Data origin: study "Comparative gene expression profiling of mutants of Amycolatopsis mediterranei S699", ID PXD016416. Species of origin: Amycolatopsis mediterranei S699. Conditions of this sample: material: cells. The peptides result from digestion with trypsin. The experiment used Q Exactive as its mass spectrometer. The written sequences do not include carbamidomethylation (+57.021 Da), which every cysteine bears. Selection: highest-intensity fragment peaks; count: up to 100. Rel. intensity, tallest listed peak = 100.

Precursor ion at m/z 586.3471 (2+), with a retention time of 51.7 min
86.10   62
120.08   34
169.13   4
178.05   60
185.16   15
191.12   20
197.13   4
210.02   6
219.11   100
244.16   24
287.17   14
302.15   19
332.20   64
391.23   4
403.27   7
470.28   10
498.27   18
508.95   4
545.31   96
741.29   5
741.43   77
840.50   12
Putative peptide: FALVPVPGFPK
Probability correct: 0.99
PTMs: none; Chemical formula: C60H90N12O12; Monoisotopic mass: 1170.6801 Da; Matched intensity: 82%; From protein: HSP90 family heat shock protein (RAM_43550, A0A9R0P6K6); Position in protein: 322-332; Taxon: Amycolatopsis mediterranei; Precursor neutral mass: 1170.680 Da
Marked peaks: 244.16 = y2, 391.23 = y3, 545.31 = y5, 741.43 = y7, 840.50 = y8, 219.11 = b2, 332.20 = b3, 191.12 = a2, 169.13 = internal VP-CO, 197.13 = internal VP, 302.15 = internal PGF, 498.27 = internal PVPGF, 86.10 = imm L/I, 120.08 = imm F